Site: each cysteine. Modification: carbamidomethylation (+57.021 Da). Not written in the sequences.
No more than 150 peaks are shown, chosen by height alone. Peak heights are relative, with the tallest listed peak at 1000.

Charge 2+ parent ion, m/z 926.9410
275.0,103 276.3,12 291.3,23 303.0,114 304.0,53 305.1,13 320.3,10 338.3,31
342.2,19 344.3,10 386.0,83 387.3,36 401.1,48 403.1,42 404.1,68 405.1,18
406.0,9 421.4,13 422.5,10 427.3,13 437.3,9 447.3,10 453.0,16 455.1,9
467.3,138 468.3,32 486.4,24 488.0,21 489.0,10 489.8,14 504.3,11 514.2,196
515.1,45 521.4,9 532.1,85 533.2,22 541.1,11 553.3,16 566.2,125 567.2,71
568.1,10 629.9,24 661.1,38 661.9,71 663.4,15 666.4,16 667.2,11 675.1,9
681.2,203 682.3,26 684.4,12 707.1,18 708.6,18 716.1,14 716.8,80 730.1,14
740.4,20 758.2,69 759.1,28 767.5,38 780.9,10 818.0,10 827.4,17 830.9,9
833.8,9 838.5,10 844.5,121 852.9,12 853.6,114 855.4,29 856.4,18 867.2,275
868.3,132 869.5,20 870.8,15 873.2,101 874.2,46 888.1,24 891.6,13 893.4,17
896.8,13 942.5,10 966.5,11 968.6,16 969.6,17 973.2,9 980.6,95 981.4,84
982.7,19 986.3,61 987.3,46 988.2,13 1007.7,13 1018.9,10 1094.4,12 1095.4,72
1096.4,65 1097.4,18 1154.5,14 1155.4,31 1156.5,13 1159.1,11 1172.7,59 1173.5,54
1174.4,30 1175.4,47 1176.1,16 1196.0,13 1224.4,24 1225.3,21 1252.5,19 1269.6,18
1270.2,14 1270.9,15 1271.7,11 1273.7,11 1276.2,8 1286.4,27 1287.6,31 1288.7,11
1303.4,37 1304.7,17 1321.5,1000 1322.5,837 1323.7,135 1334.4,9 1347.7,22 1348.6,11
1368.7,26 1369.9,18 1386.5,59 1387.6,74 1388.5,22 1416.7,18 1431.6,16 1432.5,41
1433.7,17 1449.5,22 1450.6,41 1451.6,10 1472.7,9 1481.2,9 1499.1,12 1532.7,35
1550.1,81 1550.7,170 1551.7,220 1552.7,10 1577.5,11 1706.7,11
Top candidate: [Delta:H(2)C(2)]-LYTQPEDIWDVYRE
P(correct): 65%
Also possible: something else [35%]
Measured neutral mass: 1851.867 Da
Annotation: 275.0 [a2], 303.0 [b2], 386.0 [b3-H2O], 404.1 [b3], 405.1 [b3 M+1], 467.3 [y3], 468.3 [y3 M+1], 514.2 [b4-H2O], 532.1 [b4], 533.2 [b4 M+1], 566.2 [y4], 681.2 [y5], 682.3 [y5 M+1], 758.2 [b6], 759.1 [b6 M+1], 844.5 [b13-H2O²⁺], 853.6 [b13²⁺], 855.4 [b7-H2O], 856.4 [b7-H2O M+1], 867.2 [y6], 868.3 [y6 M+1], 873.2 [b7], 874.2 [b7 M+1], 980.6 [y7], 986.3 [b8], 987.3 [b8 M+1], 1095.4 [y8], 1155.4 [b9-NH3], 1156.5 [b9-NH3 M+1], 1172.7 [b9], 1173.5 [b9 M+1], 1224.4 [y9], 1225.3 [y9 M+1], 1287.6 [b10], 1288.7 [b10 M+1], 1303.4 [y10-H2O], 1321.5 [y10], 1322.5 [y10 M+1], 1368.7 [b11-H2O], 1369.9 [b11-H2O M+1], 1386.5 [b11], 1432.5 [y11-NH3], 1433.7 [y11-NH3 M+1], 1449.5 [y11], 1550.7 [y12]

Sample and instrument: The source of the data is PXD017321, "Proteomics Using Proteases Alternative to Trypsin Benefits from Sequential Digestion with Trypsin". This sample is of Schizosaccharomyces pombe OY26 origin. Sample conditions: strain: oy26; material: whole cell lysate; extract: in-gel digest with GluC. Digested with Glu-C. Spectra were recorded on LTQ Orbitrap Elite using CID fragmentation. The fragment scans are low resolution (about ±0.5 m/z).